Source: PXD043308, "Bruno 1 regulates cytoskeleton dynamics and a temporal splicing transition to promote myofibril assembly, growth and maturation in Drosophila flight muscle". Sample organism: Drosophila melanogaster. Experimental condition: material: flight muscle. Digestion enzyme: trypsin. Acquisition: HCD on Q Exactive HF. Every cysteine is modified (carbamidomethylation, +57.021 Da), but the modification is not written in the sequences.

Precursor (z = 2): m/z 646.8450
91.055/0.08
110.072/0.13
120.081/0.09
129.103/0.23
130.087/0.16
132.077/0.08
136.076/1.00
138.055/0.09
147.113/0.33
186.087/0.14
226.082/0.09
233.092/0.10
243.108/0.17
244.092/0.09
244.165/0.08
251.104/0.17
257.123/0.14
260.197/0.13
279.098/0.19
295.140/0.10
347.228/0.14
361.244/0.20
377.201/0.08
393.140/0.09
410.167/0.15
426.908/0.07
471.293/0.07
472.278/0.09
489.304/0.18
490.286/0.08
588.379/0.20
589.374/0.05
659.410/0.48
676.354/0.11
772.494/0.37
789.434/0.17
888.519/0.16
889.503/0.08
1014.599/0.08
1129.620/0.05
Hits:
1) YDNQLAVQTLK, probability 0.99
Molecular formula: C57H93N15O19 | Calculated monoisotopic mass: 1291.6772 Da | Explained intensity: 65% | Cleavages seen: 10 of 10 | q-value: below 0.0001 | Organism: Drosophila melanogaster | Measured neutral mass: 1291.675 Da | Order taken from the database: none
Peak annotations: {"immonium Y": 136.076, "y6": 659.410, "y7": 772.494, "y1": 147.113, "y1-H2O": 129.103, "y5": 588.379, "y3": 361.244, "b2": 279.098, "y4": 489.304, "internal-NQ": 243.108, "a2": 251.104, "y1-NH3": 130.087, "y2": 260.197, "y4-NH3": 472.278, "b3": 393.140, "y9": 1014.599, "y4-H2O": 471.293, "y10": 1129.620}